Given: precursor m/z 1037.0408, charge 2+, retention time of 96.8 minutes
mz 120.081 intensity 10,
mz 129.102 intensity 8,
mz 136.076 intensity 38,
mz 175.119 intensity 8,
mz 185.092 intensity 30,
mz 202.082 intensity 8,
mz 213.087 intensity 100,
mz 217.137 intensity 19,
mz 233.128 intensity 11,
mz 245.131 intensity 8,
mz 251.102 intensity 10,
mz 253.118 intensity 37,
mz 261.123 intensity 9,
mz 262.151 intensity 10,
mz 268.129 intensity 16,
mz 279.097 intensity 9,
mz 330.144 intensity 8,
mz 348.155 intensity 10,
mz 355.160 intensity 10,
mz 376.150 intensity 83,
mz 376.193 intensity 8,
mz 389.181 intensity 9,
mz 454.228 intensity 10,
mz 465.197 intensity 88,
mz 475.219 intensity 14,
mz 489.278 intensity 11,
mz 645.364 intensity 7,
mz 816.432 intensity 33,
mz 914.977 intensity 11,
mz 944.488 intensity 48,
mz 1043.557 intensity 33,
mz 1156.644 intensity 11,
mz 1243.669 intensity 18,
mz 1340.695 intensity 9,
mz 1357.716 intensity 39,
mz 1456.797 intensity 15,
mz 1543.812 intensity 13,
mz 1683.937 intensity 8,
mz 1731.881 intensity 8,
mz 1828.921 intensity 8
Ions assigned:
m/z 175.119: y(1)
m/z 262.151: y(2)
m/z 376.193: y(3)
m/z 489.278: y(4)
m/z 645.364: y(6)
m/z 816.432: y(8)
m/z 944.488: y(9)
m/z 1043.557: y(10)
m/z 1156.644: y(11)
m/z 1243.669: y(12)
m/z 1357.716: y(13)
m/z 1456.797: y(14)
m/z 1543.812: y(15)
m/z 1731.881: y(17)
m/z 914.977: y(18)²⁺
m/z 245.131: b(2)
m/z 1340.695: y(13)-NH3
m/z 217.137: a(2)
Suggested sequence: MLPSTSVNSLVQGNGVLNSR
Confidence: 99%
Modifications: none | Molecular formula: C86H149N27O30S | Error: -0.7 ppm | Explained intensity: 37% | Bonds covered: 15 of 19 | Residues the ladder does not order: M1-L2, S4-T5, G13-N14, G15-V16

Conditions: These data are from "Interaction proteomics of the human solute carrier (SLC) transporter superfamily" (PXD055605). Sampled organism(s): Homo sapiens. Conditions of this sample: strain: HEK 293 Jump In T-REx; material: cells; genotype: overexpression of strep-HA-tagged SLC15A3; treatment: doxycycline induction; dose: 1 µg/mL doxycycline; time: 24 h induction; medium: high-glucose DMEM with 10% FBS; extract: StrepTactin affinity purification. The digesting enzyme was trypsin. The instrument was Q Exactive, and the fragmentation method was HCD.